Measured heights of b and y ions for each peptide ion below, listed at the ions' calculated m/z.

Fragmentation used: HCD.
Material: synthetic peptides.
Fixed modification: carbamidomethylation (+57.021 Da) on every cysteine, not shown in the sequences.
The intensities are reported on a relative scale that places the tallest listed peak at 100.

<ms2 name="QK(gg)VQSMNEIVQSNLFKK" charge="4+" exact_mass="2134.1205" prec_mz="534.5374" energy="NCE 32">
<peak_list>
  <Peak mz="147.113" intensity="28" assignment="y1+"/>
  <Peak mz="275.208" intensity="25" assignment="y2+"/>
  <Peak mz="368.721" intensity="7" assignment="y6++"/>
  <Peak mz="371.204" intensity="20" assignment="b2+"/>
  <Peak mz="422.276" intensity="32" assignment="y3+"/>
  <Peak mz="432.751" intensity="18" assignment="y7++"/>
  <Peak mz="465.727" intensity="5" assignment="b7++"/>
  <Peak mz="470.272" intensity="23" assignment="b3+"/>
  <Peak mz="482.285" intensity="56" assignment="y8++"/>
  <Peak mz="530.248" intensity="11" assignment="b8++"/>
  <Peak mz="535.360" intensity="8" assignment="y4+"/>
  <Peak mz="538.827" intensity="42" assignment="y9++"/>
  <Peak mz="598.331" intensity="9" assignment="b4+"/>
  <Peak mz="603.348" intensity="26" assignment="y10++"/>
  <Peak mz="649.403" intensity="13" assignment="y5+"/>
  <Peak mz="660.370" intensity="68" assignment="y11++"/>
  <Peak mz="685.363" intensity="25" assignment="b5+"/>
  <Peak mz="725.890" intensity="10" assignment="y12++"/>
  <Peak mz="736.435" intensity="89" assignment="y6+"/>
  <Peak mz="769.406" intensity="23" assignment="y13++"/>
  <Peak mz="816.403" intensity="14" assignment="b6+"/>
  <Peak mz="864.494" intensity="93" assignment="y7+"/>
  <Peak mz="963.562" intensity="100" assignment="y8+"/>
  <Peak mz="1059.489" intensity="5" assignment="b8+"/>
  <Peak mz="1076.646" intensity="25" assignment="y9+"/>
</peak_list>
</ms2>

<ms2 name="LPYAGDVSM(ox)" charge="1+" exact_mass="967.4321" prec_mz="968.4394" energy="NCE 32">
<peak_list>
  <Peak mz="166.053" intensity="17" assignment="y1+"/>
  <Peak mz="211.144" intensity="51" assignment="b2+"/>
  <Peak mz="253.085" intensity="83" assignment="y2+"/>
  <Peak mz="352.154" intensity="11" assignment="y3+"/>
  <Peak mz="374.207" intensity="48" assignment="b3+"/>
  <Peak mz="445.245" intensity="46" assignment="b4+"/>
  <Peak mz="467.181" intensity="3" assignment="y4+"/>
  <Peak mz="502.266" intensity="11" assignment="b5+"/>
  <Peak mz="524.202" intensity="7" assignment="y5+"/>
  <Peak mz="595.239" intensity="14" assignment="y6+"/>
  <Peak mz="617.293" intensity="100" assignment="b6+"/>
  <Peak mz="716.361" intensity="26" assignment="b7+"/>
  <Peak mz="758.303" intensity="3" assignment="y7+"/>
  <Peak mz="803.393" intensity="8" assignment="b8+"/>
  <Peak mz="855.355" intensity="20" assignment="y8+"/>
</peak_list>
</ms2>

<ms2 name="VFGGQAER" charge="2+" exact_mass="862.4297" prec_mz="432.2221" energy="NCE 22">
<peak_list>
  <Peak mz="175.119" intensity="2" assignment="y1+"/>
  <Peak mz="247.144" intensity="25" assignment="b2+"/>
  <Peak mz="304.162" intensity="3" assignment="y2+"/>
  <Peak mz="375.199" intensity="3" assignment="y3+"/>
  <Peak mz="382.688" intensity="20" assignment="y7++"/>
  <Peak mz="503.257" intensity="2" assignment="y4+"/>
  <Peak mz="560.283" intensity="6" assignment="b6+"/>
  <Peak mz="617.300" intensity="100" assignment="y6+"/>
  <Peak mz="764.369" intensity="18" assignment="y7+"/>
</peak_list>
</ms2>

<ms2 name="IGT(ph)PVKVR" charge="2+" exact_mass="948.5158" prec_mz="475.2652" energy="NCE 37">
<peak_list>
  <Peak mz="171.113" intensity="14" assignment="b2+"/>
  <Peak mz="175.119" intensity="27" assignment="y1+"/>
  <Peak mz="274.187" intensity="11" assignment="y2+"/>
  <Peak mz="299.705" intensity="36" assignment="y5++"/>
  <Peak mz="352.127" intensity="10" assignment="b3+"/>
  <Peak mz="402.282" intensity="33" assignment="y3+"/>
  <Peak mz="418.723" intensity="5" assignment="y7++"/>
  <Peak mz="501.351" intensity="30" assignment="y4+"/>
  <Peak mz="598.404" intensity="100" assignment="y5+"/>
</peak_list>
</ms2>

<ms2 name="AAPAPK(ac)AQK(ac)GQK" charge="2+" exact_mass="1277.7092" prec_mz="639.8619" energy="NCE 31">
<peak_list>
  <Peak mz="143.081" intensity="2" assignment="b2+"/>
  <Peak mz="147.113" intensity="2" assignment="y1+"/>
  <Peak mz="240.134" intensity="11" assignment="b3+"/>
  <Peak mz="311.171" intensity="4" assignment="b4+"/>
  <Peak mz="332.193" intensity="3" assignment="y3+"/>
  <Peak mz="436.253" intensity="3" assignment="y7++"/>
  <Peak mz="484.780" intensity="100" assignment="y8++"/>
  <Peak mz="502.298" intensity="3" assignment="y4+"/>
  <Peak mz="520.298" intensity="7" assignment="y9++"/>
  <Peak mz="568.825" intensity="38" assignment="y10++"/>
  <Peak mz="604.343" intensity="2" assignment="y11++"/>
  <Peak mz="630.357" intensity="3" assignment="y5+"/>
  <Peak mz="701.394" intensity="10" assignment="y6+"/>
  <Peak mz="871.500" intensity="3" assignment="y7+"/>
  <Peak mz="968.552" intensity="44" assignment="y8+"/>
  <Peak mz="1039.589" intensity="5" assignment="y9+"/>
  <Peak mz="1136.642" intensity="4" assignment="y10+"/>
</peak_list>
</ms2>

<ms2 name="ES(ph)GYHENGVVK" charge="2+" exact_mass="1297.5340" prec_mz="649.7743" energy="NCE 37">
<peak_list>
  <Peak mz="147.113" intensity="100" assignment="y1+"/>
  <Peak mz="246.181" intensity="63" assignment="y2+"/>
  <Peak mz="345.250" intensity="4" assignment="y3+"/>
  <Peak mz="391.711" intensity="40" assignment="y7++"/>
  <Peak mz="402.271" intensity="8" assignment="y4+"/>
  <Peak mz="473.243" intensity="4" assignment="y8++"/>
  <Peak mz="501.754" intensity="4" assignment="y9++"/>
  <Peak mz="516.314" intensity="19" assignment="y5+"/>
  <Peak mz="645.357" intensity="34" assignment="y6+"/>
  <Peak mz="782.416" intensity="26" assignment="y7+"/>
  <Peak mz="945.479" intensity="3" assignment="y8+"/>
  <Peak mz="1002.500" intensity="2" assignment="y9+"/>
</peak_list>
</ms2>

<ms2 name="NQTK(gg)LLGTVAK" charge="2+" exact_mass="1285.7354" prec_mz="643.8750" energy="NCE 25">
<peak_list>
  <Peak mz="147.113" intensity="14" assignment="y1+"/>
  <Peak mz="218.150" intensity="20" assignment="y2+"/>
  <Peak mz="243.109" intensity="59" assignment="b2+"/>
  <Peak mz="317.218" intensity="11" assignment="y3+"/>
  <Peak mz="344.156" intensity="10" assignment="b3+"/>
  <Peak mz="418.266" intensity="10" assignment="y4+"/>
  <Peak mz="472.300" intensity="1" assignment="y8++"/>
  <Peak mz="475.287" intensity="54" assignment="y5+"/>
  <Peak mz="522.824" intensity="26" assignment="y9++"/>
  <Peak mz="570.822" intensity="2" assignment="b10++"/>
  <Peak mz="586.294" intensity="11" assignment="b4+"/>
  <Peak mz="586.854" intensity="66" assignment="y10++"/>
  <Peak mz="588.372" intensity="37" assignment="y6+"/>
  <Peak mz="699.378" intensity="13" assignment="b5+"/>
  <Peak mz="701.456" intensity="48" assignment="y7+"/>
  <Peak mz="812.462" intensity="23" assignment="b6+"/>
  <Peak mz="869.484" intensity="4" assignment="b7+"/>
  <Peak mz="943.594" intensity="35" assignment="y8+"/>
  <Peak mz="970.532" intensity="4" assignment="b8+"/>
  <Peak mz="1044.641" intensity="100" assignment="y9+"/>
  <Peak mz="1069.600" intensity="10" assignment="b9+"/>
  <Peak mz="1140.637" intensity="10" assignment="b10+"/>
</peak_list>
</ms2>

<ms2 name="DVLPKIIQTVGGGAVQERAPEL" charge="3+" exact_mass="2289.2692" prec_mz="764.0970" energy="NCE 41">
<peak_list>
  <Peak mz="132.102" intensity="33" assignment="y1+"/>
  <Peak mz="215.103" intensity="100" assignment="b2+"/>
  <Peak mz="328.187" intensity="22" assignment="b3+"/>
  <Peak mz="358.197" intensity="39" assignment="y3+"/>
  <Peak mz="429.234" intensity="8" assignment="y4+"/>
  <Peak mz="585.336" intensity="33" assignment="y5+"/>
  <Peak mz="666.419" intensity="23" assignment="b6+"/>
  <Peak mz="714.378" intensity="35" assignment="y6+"/>
  <Peak mz="779.503" intensity="16" assignment="b7+"/>
  <Peak mz="842.437" intensity="75" assignment="y7+"/>
  <Peak mz="941.505" intensity="48" assignment="y8+"/>
  <Peak mz="1008.609" intensity="10" assignment="b9+"/>
  <Peak mz="1012.542" intensity="7" assignment="y9+"/>
  <Peak mz="1069.564" intensity="15" assignment="y10+"/>
  <Peak mz="1126.585" intensity="15" assignment="y11+"/>
  <Peak mz="1183.607" intensity="82" assignment="y12+"/>
</peak_list>
</ms2>

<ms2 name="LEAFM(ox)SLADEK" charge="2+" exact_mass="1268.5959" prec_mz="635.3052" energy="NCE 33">
<peak_list>
  <Peak mz="147.113" intensity="47" assignment="y1+"/>
  <Peak mz="243.134" intensity="100" assignment="b2+"/>
  <Peak mz="276.155" intensity="45" assignment="y2+"/>
  <Peak mz="314.171" intensity="34" assignment="b3+"/>
  <Peak mz="391.182" intensity="38" assignment="y3+"/>
  <Peak mz="405.189" intensity="4" assignment="y7++"/>
  <Peak mz="462.219" intensity="33" assignment="y4+"/>
  <Peak mz="478.723" intensity="10" assignment="y8++"/>
  <Peak mz="575.304" intensity="11" assignment="y5+"/>
  <Peak mz="662.336" intensity="39" assignment="y6+"/>
  <Peak mz="809.371" intensity="28" assignment="y7+"/>
  <Peak mz="956.439" intensity="17" assignment="y8+"/>
  <Peak mz="1027.476" intensity="46" assignment="y9+"/>
  <Peak mz="1156.519" intensity="9" assignment="y10+"/>
</peak_list>
</ms2>

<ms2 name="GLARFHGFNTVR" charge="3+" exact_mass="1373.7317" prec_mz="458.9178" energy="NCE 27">
<peak_list>
  <Peak mz="171.113" intensity="8" assignment="b2+"/>
  <Peak mz="175.119" intensity="8" assignment="y1+"/>
  <Peak mz="341.693" intensity="36" assignment="b6++"/>
  <Peak mz="370.204" intensity="50" assignment="b7++"/>
  <Peak mz="375.235" intensity="11" assignment="y3+"/>
  <Peak mz="398.251" intensity="5" assignment="b4+"/>
  <Peak mz="415.717" intensity="5" assignment="y7++"/>
  <Peak mz="443.738" intensity="10" assignment="b8++"/>
  <Peak mz="489.278" intensity="45" assignment="y4+"/>
  <Peak mz="500.759" intensity="8" assignment="b9++"/>
  <Peak mz="545.319" intensity="7" assignment="b5+"/>
  <Peak mz="551.283" intensity="5" assignment="b10++"/>
  <Peak mz="567.302" intensity="9" assignment="y9++"/>
  <Peak mz="602.820" intensity="100" assignment="y10++"/>
  <Peak mz="636.346" intensity="24" assignment="y5+"/>
  <Peak mz="682.378" intensity="17" assignment="b6+"/>
  <Peak mz="693.368" intensity="56" assignment="y6+"/>
  <Peak mz="739.400" intensity="8" assignment="b7+"/>
</peak_list>
</ms2>

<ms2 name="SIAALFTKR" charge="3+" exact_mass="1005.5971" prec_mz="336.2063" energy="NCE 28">
<peak_list>
  <Peak mz="175.119" intensity="15" assignment="y1+"/>
  <Peak mz="201.123" intensity="13" assignment="b2+"/>
  <Peak mz="272.160" intensity="2" assignment="b3+"/>
  <Peak mz="276.169" intensity="15" assignment="y4++"/>
  <Peak mz="303.214" intensity="6" assignment="y2+"/>
  <Peak mz="332.711" intensity="47" assignment="y5++"/>
  <Peak mz="368.229" intensity="30" assignment="y6++"/>
  <Peak mz="403.748" intensity="48" assignment="y7++"/>
  <Peak mz="404.262" intensity="60" assignment="y3+"/>
  <Peak mz="460.290" intensity="1" assignment="y8++"/>
  <Peak mz="551.330" intensity="100" assignment="y4+"/>
  <Peak mz="664.414" intensity="56" assignment="y5+"/>
  <Peak mz="735.451" intensity="13" assignment="y6+"/>
  <Peak mz="806.488" intensity="2" assignment="y7+"/>
</peak_list>
</ms2>

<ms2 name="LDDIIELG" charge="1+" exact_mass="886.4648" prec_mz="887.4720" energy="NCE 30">
<peak_list>
  <Peak mz="189.123" intensity="10" assignment="y2+"/>
  <Peak mz="229.118" intensity="87" assignment="b2+"/>
  <Peak mz="344.145" intensity="55" assignment="b3+"/>
  <Peak mz="457.229" intensity="100" assignment="b4+"/>
  <Peak mz="570.313" intensity="37" assignment="b5+"/>
  <Peak mz="699.356" intensity="36" assignment="b6+"/>
</peak_list>
</ms2>

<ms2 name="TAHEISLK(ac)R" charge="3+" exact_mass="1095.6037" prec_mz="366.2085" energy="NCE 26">
<peak_list>
  <Peak mz="173.092" intensity="1" assignment="b2+"/>
  <Peak mz="175.119" intensity="18" assignment="y1+"/>
  <Peak mz="220.100" intensity="2" assignment="b4++"/>
  <Peak mz="229.658" intensity="10" assignment="y3++"/>
  <Peak mz="273.174" intensity="6" assignment="y4++"/>
  <Peak mz="310.151" intensity="17" assignment="b3+"/>
  <Peak mz="320.158" intensity="2" assignment="b6++"/>
  <Peak mz="345.224" intensity="100" assignment="y2+"/>
  <Peak mz="439.194" intensity="42" assignment="b4+"/>
  <Peak mz="458.309" intensity="71" assignment="y3+"/>
  <Peak mz="462.767" intensity="9" assignment="y7++"/>
  <Peak mz="498.285" intensity="10" assignment="y8++"/>
  <Peak mz="545.341" intensity="71" assignment="y4+"/>
  <Peak mz="552.278" intensity="12" assignment="b5+"/>
  <Peak mz="639.310" intensity="13" assignment="b6+"/>
  <Peak mz="658.425" intensity="9" assignment="y5+"/>
  <Peak mz="787.467" intensity="15" assignment="y6+"/>
</peak_list>
</ms2>

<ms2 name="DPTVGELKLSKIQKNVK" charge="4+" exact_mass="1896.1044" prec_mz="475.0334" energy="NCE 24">
<peak_list>
  <Peak mz="213.087" intensity="17" assignment="b2+"/>
  <Peak mz="314.135" intensity="7" assignment="b3+"/>
  <Peak mz="433.622" intensity="24" assignment="y11+++"/>
  <Peak mz="495.643" intensity="51" assignment="y13+++"/>
  <Peak mz="528.666" intensity="37" assignment="y14+++"/>
  <Peak mz="529.340" intensity="20" assignment="y9++"/>
  <Peak mz="562.349" intensity="100" assignment="y15+++"/>
  <Peak mz="593.388" intensity="2" assignment="y10++"/>
  <Peak mz="594.700" intensity="10" assignment="y16+++"/>
  <Peak mz="599.267" intensity="2" assignment="b6+"/>
  <Peak mz="742.962" intensity="12" assignment="y13++"/>
</peak_list>
</ms2>